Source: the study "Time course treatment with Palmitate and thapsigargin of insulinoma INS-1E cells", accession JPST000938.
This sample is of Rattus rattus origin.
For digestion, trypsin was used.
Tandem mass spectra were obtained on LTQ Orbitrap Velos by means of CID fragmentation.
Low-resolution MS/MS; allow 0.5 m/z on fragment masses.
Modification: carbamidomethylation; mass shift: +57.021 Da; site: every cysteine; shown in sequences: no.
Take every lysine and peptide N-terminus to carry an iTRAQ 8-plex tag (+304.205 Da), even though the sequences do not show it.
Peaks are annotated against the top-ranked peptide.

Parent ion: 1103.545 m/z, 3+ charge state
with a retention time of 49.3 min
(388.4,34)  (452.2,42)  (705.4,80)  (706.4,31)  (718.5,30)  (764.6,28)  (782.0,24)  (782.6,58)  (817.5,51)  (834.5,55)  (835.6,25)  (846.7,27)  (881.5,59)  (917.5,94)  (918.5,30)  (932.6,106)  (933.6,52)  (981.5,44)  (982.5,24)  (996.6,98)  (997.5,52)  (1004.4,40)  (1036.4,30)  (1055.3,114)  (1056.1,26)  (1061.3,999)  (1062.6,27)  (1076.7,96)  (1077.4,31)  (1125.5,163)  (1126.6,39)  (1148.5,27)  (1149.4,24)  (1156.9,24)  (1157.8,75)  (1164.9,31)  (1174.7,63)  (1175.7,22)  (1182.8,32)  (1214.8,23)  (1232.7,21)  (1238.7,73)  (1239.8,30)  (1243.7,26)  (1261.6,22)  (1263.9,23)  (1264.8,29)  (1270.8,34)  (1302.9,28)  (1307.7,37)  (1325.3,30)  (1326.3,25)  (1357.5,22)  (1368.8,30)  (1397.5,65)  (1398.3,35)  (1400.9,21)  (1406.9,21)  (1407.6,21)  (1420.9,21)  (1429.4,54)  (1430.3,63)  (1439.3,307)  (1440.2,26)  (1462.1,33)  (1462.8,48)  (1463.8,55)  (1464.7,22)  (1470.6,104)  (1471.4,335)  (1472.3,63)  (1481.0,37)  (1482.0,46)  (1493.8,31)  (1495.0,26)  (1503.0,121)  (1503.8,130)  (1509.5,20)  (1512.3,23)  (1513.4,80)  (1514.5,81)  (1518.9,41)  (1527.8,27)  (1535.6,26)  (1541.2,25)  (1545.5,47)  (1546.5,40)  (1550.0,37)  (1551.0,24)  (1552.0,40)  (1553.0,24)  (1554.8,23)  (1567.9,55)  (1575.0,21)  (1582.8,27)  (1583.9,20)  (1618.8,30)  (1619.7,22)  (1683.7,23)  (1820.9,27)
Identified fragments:
ion	m/z
y(5)	705.4
y(5) isotope	706.4
b(5)	782.6
y(6)	834.5
y(6) isotope	835.6
b(6)	881.5
y(7)	981.5
y(7) isotope	982.5
b(7)	996.6
b(7) isotope	997.5
b(8)	1125.5
b(8) isotope	1126.6
y(17)(2+)	1214.8
b(18)(2+)	1302.9
y(21)(2+)	1400.9
y(22)(2+)	1429.4
b(21)(2+)	1503.0
y(9)	1527.8
b(22)(2+)	1567.9
Putative peptide: M(+15.99)GSSVVDEISVEEVNKM(+15.99)ECQLER - almost certain, 99%
Elemental formula: C122[13C]14H230N36[15N]2O50S3 | Intensity explained: 18% | Order taken from the database: S3-V5, I9-V14, N15-K16, C19-L21